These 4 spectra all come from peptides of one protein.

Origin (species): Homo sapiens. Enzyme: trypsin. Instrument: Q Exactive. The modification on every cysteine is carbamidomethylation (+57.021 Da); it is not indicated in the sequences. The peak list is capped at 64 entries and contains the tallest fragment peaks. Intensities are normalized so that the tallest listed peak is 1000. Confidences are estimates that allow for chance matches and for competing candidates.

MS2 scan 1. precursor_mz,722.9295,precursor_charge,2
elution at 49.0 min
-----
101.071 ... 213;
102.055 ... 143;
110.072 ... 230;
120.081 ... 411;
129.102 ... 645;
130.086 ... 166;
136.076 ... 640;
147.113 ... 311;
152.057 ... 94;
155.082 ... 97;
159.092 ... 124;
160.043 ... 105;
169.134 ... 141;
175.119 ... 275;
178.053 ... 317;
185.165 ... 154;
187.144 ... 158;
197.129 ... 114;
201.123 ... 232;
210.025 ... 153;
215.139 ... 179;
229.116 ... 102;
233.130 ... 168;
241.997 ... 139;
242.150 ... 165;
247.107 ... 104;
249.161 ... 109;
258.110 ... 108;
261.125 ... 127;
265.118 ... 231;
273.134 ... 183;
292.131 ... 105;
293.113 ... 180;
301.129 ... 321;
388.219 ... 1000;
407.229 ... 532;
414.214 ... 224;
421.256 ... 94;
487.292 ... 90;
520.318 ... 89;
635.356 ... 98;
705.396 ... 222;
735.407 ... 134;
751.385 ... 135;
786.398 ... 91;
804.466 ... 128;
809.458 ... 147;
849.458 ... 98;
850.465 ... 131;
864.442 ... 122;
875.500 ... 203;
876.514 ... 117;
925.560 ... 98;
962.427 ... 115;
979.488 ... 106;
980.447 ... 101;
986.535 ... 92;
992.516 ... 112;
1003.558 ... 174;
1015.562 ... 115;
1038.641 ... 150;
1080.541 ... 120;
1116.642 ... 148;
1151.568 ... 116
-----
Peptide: KSLLQAVANLPYK, probability 99%
Ion assignments:
101.071 imm Q
129.102 y1-H2O
130.086 y1-NH3
136.076 imm Y
147.113 y1
242.150 int. AVA
407.229 y3
520.318 y4
705.396 y6
804.466 y7
875.500 y8
925.560 b9
986.535 y9-NH3
1003.558 y9
1038.641 b10
1116.642 y10

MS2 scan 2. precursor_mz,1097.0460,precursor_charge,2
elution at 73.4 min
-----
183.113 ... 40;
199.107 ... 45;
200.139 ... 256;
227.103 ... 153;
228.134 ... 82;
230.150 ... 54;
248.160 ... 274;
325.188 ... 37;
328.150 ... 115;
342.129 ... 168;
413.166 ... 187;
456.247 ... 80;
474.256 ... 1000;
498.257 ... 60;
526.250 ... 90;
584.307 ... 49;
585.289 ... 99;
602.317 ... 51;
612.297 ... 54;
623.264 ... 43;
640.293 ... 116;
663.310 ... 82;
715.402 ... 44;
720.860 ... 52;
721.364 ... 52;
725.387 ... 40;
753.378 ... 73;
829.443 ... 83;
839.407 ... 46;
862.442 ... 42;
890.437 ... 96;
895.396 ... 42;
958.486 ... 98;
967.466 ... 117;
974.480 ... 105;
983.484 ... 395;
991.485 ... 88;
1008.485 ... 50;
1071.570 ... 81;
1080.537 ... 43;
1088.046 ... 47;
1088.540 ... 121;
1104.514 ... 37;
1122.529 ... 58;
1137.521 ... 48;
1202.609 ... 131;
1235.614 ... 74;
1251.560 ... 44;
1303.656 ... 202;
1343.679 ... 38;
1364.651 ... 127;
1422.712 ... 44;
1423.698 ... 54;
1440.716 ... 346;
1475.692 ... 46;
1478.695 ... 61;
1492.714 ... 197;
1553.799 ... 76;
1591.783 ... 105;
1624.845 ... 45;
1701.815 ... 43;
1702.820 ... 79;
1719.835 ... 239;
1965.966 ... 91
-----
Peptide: NLPEDAIHTMIENLQPETK, probability 99%
Ion assignments:
199.107 int. PE-CO
200.139 a2
227.103 int. PE
228.134 b2
230.150 y2-H2O
248.160 y2
325.188 b3
328.150 int. PET
342.129 int. PED
413.166 int. PEDA
456.247 y4-H2O
474.256 y4
526.250 int. PEDAI
584.307 y5-H2O
585.289 y5-NH3
602.317 y5
612.297 a6
623.264 b6-NH3
640.293 b6
663.310 int. PEDAIH
715.402 y6
720.860 y12++
721.364 y12++ iso1
725.387 a7
753.378 b7
829.443 y7
862.442 a8
890.437 b8
958.486 y8
974.480 y17-H2O++
983.484 y17++
991.485 b9
1071.570 y9
1088.046 precursor-H2O++
1088.540 precursor-NH3++
1104.514 b10-H2O
1122.529 b10
1202.609 y10
1235.614 b11
1303.656 y11
1364.651 b12
1422.712 y12-H2O
1423.698 y12-NH3
1440.716 y12
1478.695 b13
1553.799 y13
1591.783 b14
1624.845 y14
1701.815 b15-H2O
1702.820 b15-NH3
1719.835 b15
1965.966 y17

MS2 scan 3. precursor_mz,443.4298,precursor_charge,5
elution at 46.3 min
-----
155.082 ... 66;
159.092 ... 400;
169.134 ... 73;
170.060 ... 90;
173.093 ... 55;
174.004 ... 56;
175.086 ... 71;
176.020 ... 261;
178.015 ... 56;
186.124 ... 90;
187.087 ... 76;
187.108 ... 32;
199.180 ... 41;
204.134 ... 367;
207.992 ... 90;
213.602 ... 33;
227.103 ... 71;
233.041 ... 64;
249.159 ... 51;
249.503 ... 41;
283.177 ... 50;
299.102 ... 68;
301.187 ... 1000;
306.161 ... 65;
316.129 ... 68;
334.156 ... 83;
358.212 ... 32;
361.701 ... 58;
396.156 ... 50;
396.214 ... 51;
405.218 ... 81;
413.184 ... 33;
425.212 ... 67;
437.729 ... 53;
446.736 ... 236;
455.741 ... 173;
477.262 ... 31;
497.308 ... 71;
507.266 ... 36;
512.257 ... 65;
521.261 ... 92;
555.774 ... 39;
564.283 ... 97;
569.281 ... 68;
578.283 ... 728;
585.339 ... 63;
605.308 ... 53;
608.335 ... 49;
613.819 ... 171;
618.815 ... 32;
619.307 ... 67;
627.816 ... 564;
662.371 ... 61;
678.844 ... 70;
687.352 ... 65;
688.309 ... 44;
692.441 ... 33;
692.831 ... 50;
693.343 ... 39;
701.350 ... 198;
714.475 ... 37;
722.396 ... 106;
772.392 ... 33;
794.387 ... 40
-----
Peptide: LRDVTHSTMNVFWEPVPGK, probability 99%
Ion assignments:
155.082 int. PG
159.092 imm W
186.124 y2-H2O
187.108 y2-NH3
204.134 y2
227.103 int. EP
249.159 y5++
283.177 y3-H2O
301.187 y3
306.161 int. FW-CO
316.129 int. WE
334.156 int. FW
361.701 b6++
396.214 b7-H2O++
405.218 b7++
413.184 int. WEP
425.212 int. VTHS
446.736 b8-H2O++
455.741 b8++
497.308 y5
512.257 b9-H2O++
521.261 b9++
569.281 b10-H2O++
578.283 b10++
585.339 b5
608.335 y6-H2O
618.815 b11-H2O++
619.307 b11-NH3++
627.816 b11++
692.831 b12-NH3++
701.350 b12++
722.396 b6
794.387 b13++

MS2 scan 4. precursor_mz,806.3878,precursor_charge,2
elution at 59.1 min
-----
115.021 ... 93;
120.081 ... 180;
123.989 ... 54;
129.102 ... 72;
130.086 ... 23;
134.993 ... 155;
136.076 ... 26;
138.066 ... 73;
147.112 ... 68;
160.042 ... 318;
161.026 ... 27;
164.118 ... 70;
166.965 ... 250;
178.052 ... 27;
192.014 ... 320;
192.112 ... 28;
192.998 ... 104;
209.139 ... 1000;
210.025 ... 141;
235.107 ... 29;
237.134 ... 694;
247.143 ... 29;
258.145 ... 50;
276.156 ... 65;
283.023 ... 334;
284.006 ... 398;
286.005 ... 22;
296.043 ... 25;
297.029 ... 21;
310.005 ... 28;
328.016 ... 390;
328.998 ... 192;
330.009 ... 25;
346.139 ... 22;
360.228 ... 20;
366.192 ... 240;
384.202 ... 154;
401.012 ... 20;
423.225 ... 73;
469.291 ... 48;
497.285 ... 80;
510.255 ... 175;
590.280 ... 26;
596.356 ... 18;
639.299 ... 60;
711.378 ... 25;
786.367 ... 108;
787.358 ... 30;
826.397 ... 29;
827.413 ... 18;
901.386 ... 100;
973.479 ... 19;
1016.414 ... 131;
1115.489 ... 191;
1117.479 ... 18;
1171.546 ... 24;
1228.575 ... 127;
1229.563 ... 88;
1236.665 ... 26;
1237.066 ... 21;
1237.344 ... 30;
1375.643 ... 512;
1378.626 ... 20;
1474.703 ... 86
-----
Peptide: HVFIVDDFESFEK, probability 99%
Ion assignments:
120.081 imm F
129.102 y1-H2O
130.086 y1-NH3
147.112 y1
209.139 a2
235.107 int. SF
237.134 b2
247.143 int. VF
258.145 y2-H2O
276.156 y2
360.228 int. VFI
366.192 b3-H2O
384.202 b3
423.225 y3
469.291 a4
497.285 b4
510.255 y4
596.356 b5
639.299 y5
711.378 b6
786.367 y6
826.397 b7
901.386 y7
973.479 b8
1016.414 y8
1115.489 y9
1171.546 b10-H2O
1228.575 y10
1375.643 y11
1474.703 y12

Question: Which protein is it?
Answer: Collagen alpha-1(XII) chain (COL12A1, Q99715).